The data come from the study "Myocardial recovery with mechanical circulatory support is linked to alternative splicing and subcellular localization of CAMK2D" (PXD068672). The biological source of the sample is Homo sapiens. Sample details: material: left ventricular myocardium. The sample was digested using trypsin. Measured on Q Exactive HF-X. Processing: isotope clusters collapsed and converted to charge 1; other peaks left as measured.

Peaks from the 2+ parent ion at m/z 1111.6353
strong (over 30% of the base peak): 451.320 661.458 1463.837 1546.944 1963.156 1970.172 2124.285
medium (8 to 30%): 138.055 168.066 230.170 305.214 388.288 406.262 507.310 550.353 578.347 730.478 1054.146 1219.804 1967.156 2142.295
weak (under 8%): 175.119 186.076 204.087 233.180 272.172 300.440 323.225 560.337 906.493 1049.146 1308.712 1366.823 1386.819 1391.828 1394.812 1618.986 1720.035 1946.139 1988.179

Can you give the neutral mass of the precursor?
M = (m/z − 1.00728) × 2 = 2221.256 Da.

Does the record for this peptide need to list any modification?
Yes. On the peptide: a TMTpro tag on the N-terminus, a TMTpro tag on K8, phosphorylation on S9 and a TMTpro tag on K12.

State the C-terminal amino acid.
K, that is, lysine.

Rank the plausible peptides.
[+304.2071]-TTAPTEGK[+304.2071]S[+79.9663]PLK[+304.2071]
Match probability: 99%
Could also be: -

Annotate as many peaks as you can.
whole tag 305.21, b1 406.26, y1 451.32, b2 507.31, a3 550.35, b3-H2O 560.34, b3 578.35, y3 661.46, y4-H3PO4 730.48, y6-H3PO4 1219.80, a8 1366.82, b8 1394.81, b9-H3PO4 1463.84, y9-H3PO4 1546.94

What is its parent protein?
RNA-binding protein 15 (RBM15, Q96T37), residues 733 to 744.

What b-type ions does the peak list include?
b1, b2, b3 and b8.

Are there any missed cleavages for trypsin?
1 found, after K8.